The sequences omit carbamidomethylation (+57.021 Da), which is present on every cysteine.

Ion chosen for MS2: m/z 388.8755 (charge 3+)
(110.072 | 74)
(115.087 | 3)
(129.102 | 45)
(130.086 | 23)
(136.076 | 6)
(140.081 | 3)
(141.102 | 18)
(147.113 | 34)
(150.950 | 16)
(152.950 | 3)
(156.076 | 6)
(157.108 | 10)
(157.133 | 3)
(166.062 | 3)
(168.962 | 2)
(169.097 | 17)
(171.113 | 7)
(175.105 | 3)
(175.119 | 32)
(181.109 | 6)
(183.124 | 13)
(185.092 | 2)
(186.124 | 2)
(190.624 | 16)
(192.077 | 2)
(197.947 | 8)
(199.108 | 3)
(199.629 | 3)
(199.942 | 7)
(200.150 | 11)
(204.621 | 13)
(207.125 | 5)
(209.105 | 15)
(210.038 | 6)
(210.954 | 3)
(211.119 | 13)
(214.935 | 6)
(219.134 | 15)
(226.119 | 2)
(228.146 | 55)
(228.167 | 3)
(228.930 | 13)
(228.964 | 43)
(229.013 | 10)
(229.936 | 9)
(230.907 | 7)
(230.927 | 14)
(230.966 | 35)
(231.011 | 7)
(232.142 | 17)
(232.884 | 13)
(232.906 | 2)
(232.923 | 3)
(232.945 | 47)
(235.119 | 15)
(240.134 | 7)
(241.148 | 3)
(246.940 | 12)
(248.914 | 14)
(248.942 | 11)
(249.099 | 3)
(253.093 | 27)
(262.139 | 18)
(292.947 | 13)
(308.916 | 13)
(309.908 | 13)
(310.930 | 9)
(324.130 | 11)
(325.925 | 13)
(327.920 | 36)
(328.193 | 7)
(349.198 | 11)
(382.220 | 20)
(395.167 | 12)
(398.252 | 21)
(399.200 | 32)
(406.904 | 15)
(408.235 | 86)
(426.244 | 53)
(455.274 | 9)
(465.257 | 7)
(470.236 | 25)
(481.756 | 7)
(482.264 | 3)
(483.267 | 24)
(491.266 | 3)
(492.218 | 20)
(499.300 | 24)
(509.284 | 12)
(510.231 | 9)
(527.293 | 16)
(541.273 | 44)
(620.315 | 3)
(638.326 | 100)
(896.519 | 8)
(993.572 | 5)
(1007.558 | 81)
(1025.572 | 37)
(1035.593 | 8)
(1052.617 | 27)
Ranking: {"RAPTTPAAHDK": "99%"}
Modified residues: none; Molecular formula: C49H81N17O16; Calculated monoisotopic mass: 1163.6047 Da; Mass error: -0.0 ppm; Matched intensity: 45%; Cleavages seen: 8 of 10; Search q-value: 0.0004; Order not shown by the fragments: R1-A2, P3-T4
Explained peaks: y1 at 147.11, y2 at 262.14, y3 at 399.20, y4 at 470.24, y5 at 541.27, y6 at 638.33, b2 at 228.15, b4 at 426.24, b5 at 527.29, y1-H2O at 129.10, y1-NH3 at 130.09, y6-H2O at 620.32, b2-NH3 at 211.12, b4-H2O at 408.24, b4-H2O²⁺ at 204.62, b5-H2O at 509.28, a2 at 200.15, a4 at 398.25, a5 at 499.30, internal PAA at 240.13, internal AHD at 324.13, internal AAHD at 395.17, internal PAAHD at 492.22, imm. H at 110.07

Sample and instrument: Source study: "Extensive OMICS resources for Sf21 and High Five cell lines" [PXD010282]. Species listed for the study: Spodoptera frugiperda and Trichoplusia ni. Sample conditions: strain: Sf21; material: cells; extract: tryptic peptides, high pH reversed-phase prefractionated; method: MaxQuant Andromeda peak list, HCD FTMS. The protein sample was treated with trypsin for digestion. Charge deconvolution was applied to those fragments whose charge was readable.